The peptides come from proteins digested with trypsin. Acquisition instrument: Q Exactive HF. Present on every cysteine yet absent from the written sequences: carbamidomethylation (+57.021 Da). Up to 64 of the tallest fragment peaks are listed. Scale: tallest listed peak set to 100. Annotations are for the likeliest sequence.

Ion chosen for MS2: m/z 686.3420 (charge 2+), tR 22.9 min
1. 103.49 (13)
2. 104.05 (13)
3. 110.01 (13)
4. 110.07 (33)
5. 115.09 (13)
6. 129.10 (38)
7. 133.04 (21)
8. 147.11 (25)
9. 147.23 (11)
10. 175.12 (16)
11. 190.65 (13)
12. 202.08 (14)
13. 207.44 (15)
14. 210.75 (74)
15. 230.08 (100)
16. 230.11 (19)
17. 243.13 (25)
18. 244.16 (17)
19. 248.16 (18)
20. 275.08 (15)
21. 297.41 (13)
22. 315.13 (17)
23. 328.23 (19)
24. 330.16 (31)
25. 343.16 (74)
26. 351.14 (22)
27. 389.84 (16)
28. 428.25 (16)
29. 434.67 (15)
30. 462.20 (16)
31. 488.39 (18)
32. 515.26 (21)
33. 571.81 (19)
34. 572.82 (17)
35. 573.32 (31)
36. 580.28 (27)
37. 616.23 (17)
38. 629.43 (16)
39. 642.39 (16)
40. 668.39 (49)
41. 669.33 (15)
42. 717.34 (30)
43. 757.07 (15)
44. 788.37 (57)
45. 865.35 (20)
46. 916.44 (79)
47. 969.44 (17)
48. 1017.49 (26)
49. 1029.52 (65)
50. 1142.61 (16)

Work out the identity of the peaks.
110.07 immonium H
175.12 y1
202.08 a2
230.08 b2
343.16 b3
515.26 y8^2+
571.81 y9^2+
580.28 y4
717.34 y5
788.37 y6
916.44 y7
1029.52 y8
1142.61 y9

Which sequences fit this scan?
NDILQAHNQYR
Confidence in the match: almost certain, 99%
Could also be: nothing close

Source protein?
Secreted protein PRY1-like (LOC116289051, A0A6P8H5Z8, Actinia tenebrosa), residues 177 to 187.

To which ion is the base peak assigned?
It is b2 at m/z 230.08: the first 2 residues (ND), charge 1+.

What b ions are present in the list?
b2 and b3.

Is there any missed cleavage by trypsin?
The peptide contains none.